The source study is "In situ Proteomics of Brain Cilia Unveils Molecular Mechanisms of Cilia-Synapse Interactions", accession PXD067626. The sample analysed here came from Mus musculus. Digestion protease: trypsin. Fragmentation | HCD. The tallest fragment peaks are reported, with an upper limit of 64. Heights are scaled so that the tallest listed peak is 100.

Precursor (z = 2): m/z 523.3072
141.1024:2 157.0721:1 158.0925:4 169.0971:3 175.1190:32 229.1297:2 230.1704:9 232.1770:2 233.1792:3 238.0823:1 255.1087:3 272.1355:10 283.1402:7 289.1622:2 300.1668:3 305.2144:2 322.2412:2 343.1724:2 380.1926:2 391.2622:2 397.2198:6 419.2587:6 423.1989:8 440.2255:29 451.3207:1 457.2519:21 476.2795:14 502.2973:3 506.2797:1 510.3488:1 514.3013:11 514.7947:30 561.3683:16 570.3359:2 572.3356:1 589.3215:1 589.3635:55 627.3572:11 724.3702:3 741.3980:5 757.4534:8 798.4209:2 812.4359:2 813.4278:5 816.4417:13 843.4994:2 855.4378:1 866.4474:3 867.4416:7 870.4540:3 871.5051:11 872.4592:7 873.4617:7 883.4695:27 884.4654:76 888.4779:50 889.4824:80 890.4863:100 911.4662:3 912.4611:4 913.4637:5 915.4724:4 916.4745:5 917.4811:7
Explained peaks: {"y1": 175.1190, "y2": 289.1622, "y4": 457.2519, "y4^2": 229.1297, "y5": 570.3359, "y6": 627.3572, "b1": 419.2587, "b2": 476.2795, "b3": 589.3635, "b5": 757.4534, "y1-NH3": 158.0925, "y2-NH3": 272.1355, "y3-NH3": 343.1724, "y4-NH3": 440.2255, "b3-NH3": 572.3356, "a1": 391.2622, "a3": 561.3683, "p-H2O^2": 514.3013, "p-NH3^2": 514.7947, "PAN internal": 283.1402, "intact tag": 305.2144}
Ranked matches:
* [+304.2071]-NGIPANR, 99%
Elemental formula: C38[13C]7H77N13[15N]2O13
Precursor mass error: -0.2 ppm
Intensity explained: 35%
Cleavages seen: 5 of 6
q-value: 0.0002
Organism: Mus musculus
Measured neutral mass: 1044.600 Da
Order not fixed by the main ion series: P4-A5